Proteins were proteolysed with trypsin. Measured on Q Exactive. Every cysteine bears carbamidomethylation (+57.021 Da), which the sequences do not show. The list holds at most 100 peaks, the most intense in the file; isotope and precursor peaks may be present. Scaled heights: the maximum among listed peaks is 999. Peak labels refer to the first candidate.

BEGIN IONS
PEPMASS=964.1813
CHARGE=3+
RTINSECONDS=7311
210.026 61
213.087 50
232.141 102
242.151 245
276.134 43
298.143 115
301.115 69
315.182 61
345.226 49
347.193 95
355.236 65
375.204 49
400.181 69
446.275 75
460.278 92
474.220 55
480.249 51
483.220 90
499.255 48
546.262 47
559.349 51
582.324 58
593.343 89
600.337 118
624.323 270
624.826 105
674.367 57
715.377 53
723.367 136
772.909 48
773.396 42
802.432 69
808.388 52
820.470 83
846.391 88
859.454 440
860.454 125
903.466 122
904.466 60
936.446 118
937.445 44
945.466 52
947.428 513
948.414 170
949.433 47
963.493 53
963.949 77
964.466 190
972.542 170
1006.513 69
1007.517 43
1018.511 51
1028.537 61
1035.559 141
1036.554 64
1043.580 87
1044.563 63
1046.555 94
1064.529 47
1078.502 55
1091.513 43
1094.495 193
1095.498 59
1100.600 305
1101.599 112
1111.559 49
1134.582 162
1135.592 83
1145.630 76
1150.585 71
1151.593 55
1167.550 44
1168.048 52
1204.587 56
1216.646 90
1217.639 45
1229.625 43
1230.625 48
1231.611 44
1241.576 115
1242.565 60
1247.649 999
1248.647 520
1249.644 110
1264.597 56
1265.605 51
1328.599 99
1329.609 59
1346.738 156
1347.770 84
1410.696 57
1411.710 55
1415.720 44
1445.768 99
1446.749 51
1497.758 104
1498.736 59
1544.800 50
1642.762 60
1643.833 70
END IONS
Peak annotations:
  347.193 y3 +AEK
  460.278 y4 +L
  559.349 y5 +V
  674.367 y6 +D
  802.432 y7 +Q
  859.454 y8 +G
  972.542 y9 +L
  1043.580 y10 +A
  1100.600 y11 +G
  1247.649 y12 +F
  1346.738 y13 +V
  242.151 b2 +LQ
  355.236 b3 +I
  600.337 b6 +SGT
  1046.555 b10
  1145.630 b11 +V
  1544.800 b15
  1230.625 y12-NH3
  582.324 b6-H2O
  1028.537 b10-H2O
  1445.768 p++
  276.134 int FGA
  301.115 int GNE
  375.204 int VFGA
  400.181 int VGNE
  860.454 y8 iso1
  1101.599 y11 iso1
  1248.647 y12 iso1
  1249.644 y12 iso2
Proposed peptide: LQISGTPSYVVGNEVVFGALGQDVLAEK, 99%
Modifications: none | Elemental formula: C130H208N32O42 | Calculated mass: 2889.5124 Da | Precursor error: +3.3 ppm | Share of listed intensity explained: 44%
Likely also present: WKPYLGDGFEAQSYPDSQNLFTLGR (3+, m/z 963.80): y2 232.141, b2 315.182, y3 345.226, y4 446.275, y5 593.343, y7 820.470, y9 1035.559, b9 1064.529, y10 1150.585, b11 1264.597, y12 1410.696, b14 1642.762